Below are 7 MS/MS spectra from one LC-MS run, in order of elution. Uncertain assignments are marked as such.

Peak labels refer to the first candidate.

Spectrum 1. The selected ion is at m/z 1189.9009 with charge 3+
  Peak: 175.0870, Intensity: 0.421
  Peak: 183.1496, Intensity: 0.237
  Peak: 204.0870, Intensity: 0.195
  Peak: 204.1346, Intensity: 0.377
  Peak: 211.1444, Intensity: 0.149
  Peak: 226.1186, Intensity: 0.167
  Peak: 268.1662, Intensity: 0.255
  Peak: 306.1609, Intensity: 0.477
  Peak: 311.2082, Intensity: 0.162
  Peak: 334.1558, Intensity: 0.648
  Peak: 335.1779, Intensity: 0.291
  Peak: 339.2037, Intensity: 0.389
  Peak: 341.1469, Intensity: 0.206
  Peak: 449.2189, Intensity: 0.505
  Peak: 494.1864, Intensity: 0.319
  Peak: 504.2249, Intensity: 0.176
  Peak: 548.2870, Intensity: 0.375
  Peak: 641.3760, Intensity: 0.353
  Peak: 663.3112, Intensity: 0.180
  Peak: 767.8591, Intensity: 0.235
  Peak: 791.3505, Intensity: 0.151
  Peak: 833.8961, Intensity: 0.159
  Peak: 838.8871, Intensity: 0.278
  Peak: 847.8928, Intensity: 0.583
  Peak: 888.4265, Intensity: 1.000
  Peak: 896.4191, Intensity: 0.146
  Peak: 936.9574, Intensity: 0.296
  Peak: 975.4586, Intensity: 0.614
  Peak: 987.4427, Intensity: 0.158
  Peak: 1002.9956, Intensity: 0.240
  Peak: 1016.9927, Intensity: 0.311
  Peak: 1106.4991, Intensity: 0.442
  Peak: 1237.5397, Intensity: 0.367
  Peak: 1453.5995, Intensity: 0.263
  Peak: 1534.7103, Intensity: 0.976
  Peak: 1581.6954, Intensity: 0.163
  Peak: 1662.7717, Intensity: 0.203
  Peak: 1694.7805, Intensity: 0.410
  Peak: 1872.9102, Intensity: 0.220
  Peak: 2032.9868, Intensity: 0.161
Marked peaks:
204.1346 → y2
335.1779 → y3
449.2189 → y4
548.2870 → y5
663.3112 → y6
888.4265 → y8
975.4586 → y9
1106.4991 → y10
1237.5397 → y11
1534.7103 → y14
767.8591 → y14(2+)
1662.7717 → y16
1872.9102 → y18
936.9574 → y18(2+)
334.1558 → b2
494.1864 → b3
1453.5995 → b11
1581.6954 → b12
791.3505 → b12(2+)
1694.7805 → b13
847.8928 → b13(2+)
896.4191 → b14(2+)
2032.9868 → b17
1016.9927 → b17(2+)
838.8871 → b13-H2O(2+)
306.1609 → a2
183.1496 → internal-LP-CO
211.1444 → internal-LP
226.1186 → internal-PQ
268.1662 → internal-PLG
339.2037 → internal-PLGA
341.1469 → internal-PQD
ID: FWC(+57.02)TWQTDRGDKLPLGAPSLMMSPQDVNMGK picked at isotope +1
How sure: 0.99
PTMs: carbamidomethylation on C3 | Chemical formula: C156H240N42O46S4 | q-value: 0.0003 | Observed mass: 3566.681 Da (M+1 peak)

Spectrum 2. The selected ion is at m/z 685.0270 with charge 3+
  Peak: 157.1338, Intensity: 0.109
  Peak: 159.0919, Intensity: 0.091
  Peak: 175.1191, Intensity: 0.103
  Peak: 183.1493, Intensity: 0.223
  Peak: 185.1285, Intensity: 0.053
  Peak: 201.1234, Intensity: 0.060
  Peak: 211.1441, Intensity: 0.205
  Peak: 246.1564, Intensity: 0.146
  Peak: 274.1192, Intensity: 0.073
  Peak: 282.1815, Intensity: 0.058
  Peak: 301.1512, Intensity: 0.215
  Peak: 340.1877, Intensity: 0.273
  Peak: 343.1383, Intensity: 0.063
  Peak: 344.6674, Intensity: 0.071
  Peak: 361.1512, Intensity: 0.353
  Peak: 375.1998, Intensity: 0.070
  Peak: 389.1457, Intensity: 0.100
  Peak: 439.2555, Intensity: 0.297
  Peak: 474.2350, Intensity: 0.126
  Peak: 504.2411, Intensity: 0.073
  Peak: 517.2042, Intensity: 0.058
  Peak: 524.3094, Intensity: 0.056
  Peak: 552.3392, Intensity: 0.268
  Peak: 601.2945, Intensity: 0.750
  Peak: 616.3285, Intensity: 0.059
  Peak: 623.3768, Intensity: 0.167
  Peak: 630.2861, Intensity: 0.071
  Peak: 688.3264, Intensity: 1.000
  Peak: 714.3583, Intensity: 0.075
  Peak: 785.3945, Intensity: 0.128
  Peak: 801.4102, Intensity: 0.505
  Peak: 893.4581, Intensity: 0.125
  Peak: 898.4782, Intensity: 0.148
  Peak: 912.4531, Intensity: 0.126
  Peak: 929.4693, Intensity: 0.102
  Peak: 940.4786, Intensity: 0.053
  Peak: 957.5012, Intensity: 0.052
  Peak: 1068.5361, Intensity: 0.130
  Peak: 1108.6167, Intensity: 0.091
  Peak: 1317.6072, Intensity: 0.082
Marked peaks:
175.1191 → y1
246.1564 → y2
375.1998 → y3
504.2411 → y4
601.2945 → y5
301.1512 → y5(2+)
688.3264 → y6
344.6674 → y6(2+)
801.4102 → y7
929.4693 → y8
1317.6072 → y12
185.1285 → b2
282.1815 → b3
524.3094 → b5
623.3768 → b6
157.1338 → a2
183.1493 → internal-LP-CO
201.1234 → internal-IS
211.1441 → internal-LP
340.1877 → internal-PLE
389.1457 → internal-SN(-17.03)GF
439.2555 → internal-PLEV
552.3392 → internal-PLEVI
ID: ALPLEVISN(-17.03)GFQISPEEAR
How sure: 0.65
Observed mass: 2052.059 Da

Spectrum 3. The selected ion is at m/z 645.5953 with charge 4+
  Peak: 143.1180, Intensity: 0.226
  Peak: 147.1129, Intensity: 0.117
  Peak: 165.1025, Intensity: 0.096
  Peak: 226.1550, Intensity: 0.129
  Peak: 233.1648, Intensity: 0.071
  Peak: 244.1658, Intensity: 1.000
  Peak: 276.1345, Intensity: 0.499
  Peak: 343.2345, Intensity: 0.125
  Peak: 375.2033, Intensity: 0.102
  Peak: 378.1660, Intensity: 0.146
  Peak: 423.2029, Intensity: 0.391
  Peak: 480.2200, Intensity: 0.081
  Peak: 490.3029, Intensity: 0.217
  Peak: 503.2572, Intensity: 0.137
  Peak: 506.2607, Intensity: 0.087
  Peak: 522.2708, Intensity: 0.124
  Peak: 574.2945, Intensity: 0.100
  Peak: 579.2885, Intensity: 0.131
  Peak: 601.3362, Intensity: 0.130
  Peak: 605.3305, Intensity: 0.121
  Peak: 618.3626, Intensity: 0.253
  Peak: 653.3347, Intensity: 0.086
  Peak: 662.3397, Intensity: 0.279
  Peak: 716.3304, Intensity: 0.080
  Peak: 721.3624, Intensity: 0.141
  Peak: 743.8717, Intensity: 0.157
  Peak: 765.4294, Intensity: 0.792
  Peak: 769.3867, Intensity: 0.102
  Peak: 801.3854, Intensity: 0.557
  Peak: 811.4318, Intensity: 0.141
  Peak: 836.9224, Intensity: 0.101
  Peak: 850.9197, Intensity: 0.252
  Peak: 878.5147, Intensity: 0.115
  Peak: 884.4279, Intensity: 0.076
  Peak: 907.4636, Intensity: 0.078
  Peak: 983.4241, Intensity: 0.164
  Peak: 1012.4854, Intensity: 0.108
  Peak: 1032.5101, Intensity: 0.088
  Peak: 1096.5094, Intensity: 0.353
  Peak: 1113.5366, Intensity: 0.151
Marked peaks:
147.1129 → y1
244.1658 → y2
343.2345 → y3
490.3029 → y4
618.3626 → y5
765.4294 → y6
878.5147 → y7
480.2200 → b5
579.2885 → b6
983.4241 → b9
1096.5094 → b10
662.3397 → b12(2+)
743.8717 → b13(2+)
801.3854 → b14(2+)
850.9197 → b15(2+)
907.4636 → b16(2+)
226.1550 → y2-H2O
601.3362 → y5-NH3
1032.5101 → b10-CH4SO
653.3347 → b12-H2O(2+)
143.1180 → a2
276.1345 → internal-FQ
375.2033 → internal-QFV
378.1660 → internal-VYD
423.2029 → internal-FQF
506.2607 → internal-KVYD
522.2708 → internal-FQFV
ID: GLDGHVM(+15.99)EQLKVYDVIFQFVPK picked at isotope +1
How sure: 0.99
PTMs: oxidation on M7 | Chemical formula: C120H184N28O33S | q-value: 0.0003 | Observed mass: 2578.352 Da (M+1 peak)

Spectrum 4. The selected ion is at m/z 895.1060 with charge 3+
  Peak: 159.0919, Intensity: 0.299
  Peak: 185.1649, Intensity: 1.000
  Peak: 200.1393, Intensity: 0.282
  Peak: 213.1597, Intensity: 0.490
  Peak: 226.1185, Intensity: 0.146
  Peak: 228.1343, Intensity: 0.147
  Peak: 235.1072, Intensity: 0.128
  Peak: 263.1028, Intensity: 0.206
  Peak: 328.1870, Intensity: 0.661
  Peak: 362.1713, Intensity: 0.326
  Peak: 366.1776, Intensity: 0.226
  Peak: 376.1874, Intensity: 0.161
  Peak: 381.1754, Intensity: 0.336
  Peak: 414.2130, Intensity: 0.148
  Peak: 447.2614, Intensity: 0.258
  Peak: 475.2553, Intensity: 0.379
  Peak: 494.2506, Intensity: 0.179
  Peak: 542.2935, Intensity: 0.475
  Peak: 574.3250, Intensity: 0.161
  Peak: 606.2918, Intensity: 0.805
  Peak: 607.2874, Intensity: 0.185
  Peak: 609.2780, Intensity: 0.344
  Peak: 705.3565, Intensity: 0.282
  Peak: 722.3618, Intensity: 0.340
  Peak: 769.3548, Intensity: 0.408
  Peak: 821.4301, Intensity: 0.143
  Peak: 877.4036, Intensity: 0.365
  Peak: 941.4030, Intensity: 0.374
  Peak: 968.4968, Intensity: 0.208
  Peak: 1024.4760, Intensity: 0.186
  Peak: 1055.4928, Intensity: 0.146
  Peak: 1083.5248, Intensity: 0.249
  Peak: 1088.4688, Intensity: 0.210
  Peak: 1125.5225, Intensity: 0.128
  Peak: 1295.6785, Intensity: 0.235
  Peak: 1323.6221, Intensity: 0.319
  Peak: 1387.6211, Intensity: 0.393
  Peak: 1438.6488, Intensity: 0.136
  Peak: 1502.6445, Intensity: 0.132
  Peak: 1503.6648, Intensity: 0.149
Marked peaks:
606.2918 → y5
769.3548 → y6
941.4030 → y8
1088.4688 → y9
1387.6211 → y12
1502.6445 → y13
213.1597 → b2
328.1870 → b3
475.2553 → b4
574.3250 → b5
1295.6785 → b11
542.2935 → y5-CH4SO
705.3565 → y6-CH4SO
877.4036 → y8-CH4SO
1024.4760 → y9-CH4SO
1125.5225 → y10-CH4SO
1323.6221 → y12-CH4SO
1438.6488 → y13-CH4SO
185.1649 → a2
447.2614 → a4
226.1185 → internal-PQ
235.1072 → internal-DF-CO
263.1028 → internal-DF
362.1713 → internal-DFV
366.1776 → internal-HLD
376.1874 → internal-LDF
494.2506 → internal-IGWH
159.0919 → imm(W)
ID: VLDFVIGWHLDPTTFGDYPQSM(+15.99)K picked at isotope +1
How sure: 0.99
PTMs: oxidation on M22 | Chemical formula: C125H180N28O36S | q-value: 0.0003 | Observed mass: 2682.296 Da (M+1 peak)

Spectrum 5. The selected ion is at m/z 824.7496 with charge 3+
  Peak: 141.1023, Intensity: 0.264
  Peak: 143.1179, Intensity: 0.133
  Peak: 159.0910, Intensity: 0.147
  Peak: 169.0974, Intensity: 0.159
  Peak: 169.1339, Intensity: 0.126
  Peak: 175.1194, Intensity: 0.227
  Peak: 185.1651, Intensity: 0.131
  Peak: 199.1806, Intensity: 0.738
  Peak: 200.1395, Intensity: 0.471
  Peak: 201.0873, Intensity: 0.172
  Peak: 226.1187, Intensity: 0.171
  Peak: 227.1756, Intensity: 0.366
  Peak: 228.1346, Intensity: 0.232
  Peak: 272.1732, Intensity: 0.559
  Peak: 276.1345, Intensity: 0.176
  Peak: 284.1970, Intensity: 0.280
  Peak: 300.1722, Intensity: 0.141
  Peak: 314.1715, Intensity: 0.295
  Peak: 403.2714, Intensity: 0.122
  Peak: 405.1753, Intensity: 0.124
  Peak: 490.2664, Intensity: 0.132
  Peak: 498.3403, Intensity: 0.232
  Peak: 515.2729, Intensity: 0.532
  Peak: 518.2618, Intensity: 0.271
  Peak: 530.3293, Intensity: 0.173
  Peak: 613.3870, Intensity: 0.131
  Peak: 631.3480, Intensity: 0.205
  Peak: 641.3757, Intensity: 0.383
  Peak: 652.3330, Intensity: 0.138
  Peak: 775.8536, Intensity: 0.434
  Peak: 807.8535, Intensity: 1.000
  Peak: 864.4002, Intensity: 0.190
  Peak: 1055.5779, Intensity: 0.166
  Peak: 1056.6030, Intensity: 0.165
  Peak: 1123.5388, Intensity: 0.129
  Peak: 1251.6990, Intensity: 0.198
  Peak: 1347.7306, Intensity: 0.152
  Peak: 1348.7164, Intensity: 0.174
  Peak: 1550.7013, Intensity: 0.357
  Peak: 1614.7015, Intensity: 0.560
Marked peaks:
175.1194 → y1
515.2729 → y4
652.3330 → y5
1614.7015 → y13
807.8535 → y13(2+)
864.4002 → y14(2+)
227.1756 → b2
284.1970 → b3
631.3480 → b6
1550.7013 → y13-CH4SO
775.8536 → y13-CH4SO(2+)
199.1806 → a2
141.1023 → internal-PA-CO
169.0974 → internal-PA
201.0873 → internal-AE
276.1345 → internal-GFA
314.1715 → internal-AEL
405.1753 → internal-GFAE
159.0910 → imm(W)
ID: LLGFAELIPAVC(+57.02)QM(+15.99)EMHPGWR picked at isotope +1
How sure: 0.55
Could also be: LLGFAELIPAVC(+57.02)QMEM(+15.99)HPGWR picked at isotope +1, probability 0.30
The doubt is over which residue is modified.
Observed mass: 2471.227 Da (M+1 peak)

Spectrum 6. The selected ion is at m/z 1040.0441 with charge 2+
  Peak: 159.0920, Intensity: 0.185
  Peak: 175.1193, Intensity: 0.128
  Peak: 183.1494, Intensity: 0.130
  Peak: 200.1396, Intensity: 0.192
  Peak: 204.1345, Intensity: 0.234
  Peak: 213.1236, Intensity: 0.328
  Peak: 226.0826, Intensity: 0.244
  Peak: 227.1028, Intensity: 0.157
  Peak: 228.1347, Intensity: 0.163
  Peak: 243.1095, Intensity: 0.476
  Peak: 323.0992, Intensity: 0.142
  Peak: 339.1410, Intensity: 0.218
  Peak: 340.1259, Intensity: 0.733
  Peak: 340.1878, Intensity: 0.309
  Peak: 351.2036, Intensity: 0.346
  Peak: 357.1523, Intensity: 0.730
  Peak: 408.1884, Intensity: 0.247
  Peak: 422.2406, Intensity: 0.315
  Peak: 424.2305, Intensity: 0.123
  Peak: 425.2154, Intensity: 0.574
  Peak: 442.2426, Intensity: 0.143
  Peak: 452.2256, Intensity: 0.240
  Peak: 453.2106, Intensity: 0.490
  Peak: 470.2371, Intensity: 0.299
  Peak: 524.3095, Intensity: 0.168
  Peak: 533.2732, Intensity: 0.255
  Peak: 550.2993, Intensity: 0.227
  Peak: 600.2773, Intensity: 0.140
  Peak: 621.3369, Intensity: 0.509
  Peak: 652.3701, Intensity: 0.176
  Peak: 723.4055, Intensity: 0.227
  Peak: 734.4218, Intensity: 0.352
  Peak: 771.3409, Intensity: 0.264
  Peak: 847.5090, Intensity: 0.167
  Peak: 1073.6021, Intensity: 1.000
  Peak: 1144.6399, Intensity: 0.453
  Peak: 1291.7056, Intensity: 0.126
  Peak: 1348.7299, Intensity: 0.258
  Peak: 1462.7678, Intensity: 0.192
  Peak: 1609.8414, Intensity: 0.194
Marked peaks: none made
ID: none found
Observed mass: 2078.074 Da

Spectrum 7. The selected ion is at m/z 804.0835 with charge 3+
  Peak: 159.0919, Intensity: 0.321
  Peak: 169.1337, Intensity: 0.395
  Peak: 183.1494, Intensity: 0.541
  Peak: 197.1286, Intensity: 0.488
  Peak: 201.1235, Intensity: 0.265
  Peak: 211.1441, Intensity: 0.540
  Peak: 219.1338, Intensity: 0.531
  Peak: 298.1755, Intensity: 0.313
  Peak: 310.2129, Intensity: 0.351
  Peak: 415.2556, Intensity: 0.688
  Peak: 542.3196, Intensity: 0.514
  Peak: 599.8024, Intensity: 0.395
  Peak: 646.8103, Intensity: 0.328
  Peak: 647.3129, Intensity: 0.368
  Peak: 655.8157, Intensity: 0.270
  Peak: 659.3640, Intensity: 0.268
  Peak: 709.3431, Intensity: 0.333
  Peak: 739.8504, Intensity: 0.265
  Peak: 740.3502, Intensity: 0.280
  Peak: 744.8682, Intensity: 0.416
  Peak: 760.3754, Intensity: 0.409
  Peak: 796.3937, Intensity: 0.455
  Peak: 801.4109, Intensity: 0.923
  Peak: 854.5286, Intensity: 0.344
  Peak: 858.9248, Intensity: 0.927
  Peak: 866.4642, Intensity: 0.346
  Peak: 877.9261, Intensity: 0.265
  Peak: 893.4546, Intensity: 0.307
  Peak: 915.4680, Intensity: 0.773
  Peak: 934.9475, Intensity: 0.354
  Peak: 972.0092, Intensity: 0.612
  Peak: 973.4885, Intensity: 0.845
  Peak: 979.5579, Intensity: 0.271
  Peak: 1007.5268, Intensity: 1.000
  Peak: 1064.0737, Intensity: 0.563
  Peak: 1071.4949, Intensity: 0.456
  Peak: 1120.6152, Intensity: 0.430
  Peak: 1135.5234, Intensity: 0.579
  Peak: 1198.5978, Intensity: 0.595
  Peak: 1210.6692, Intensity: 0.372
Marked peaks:
659.3640 → y5
973.4885 → y8
1198.5978 → y10
599.8024 → y10(2+)
854.5286 → b7
159.0919 → imm(W)
ID: NLRPFLIAGN(+0.98)N(+0.98)PQGQEWLQGR
How sure: 0.45
Could also be: NLRPFLIAGNN(+0.98)PQGQEWLQGR picked at isotope +1, probability 0.10
Deamidation and a 13C precursor both add about 1 Da.
Observed mass: 2409.229 Da

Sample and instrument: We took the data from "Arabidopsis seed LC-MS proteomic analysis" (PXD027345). Species: Arabidopsis thaliana. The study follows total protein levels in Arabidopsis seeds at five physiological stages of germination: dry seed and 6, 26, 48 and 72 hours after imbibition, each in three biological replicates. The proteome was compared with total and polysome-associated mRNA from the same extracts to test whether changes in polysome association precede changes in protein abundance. Sample details: strain: Columbia-0; material: germinating seeds; genotype: wild type; extract: total protein, chloroform/methanol precipitation, tryptic digest. Proteins were digested with trypsin. Instrument: Q Exactive HF (fragmentation by HCD).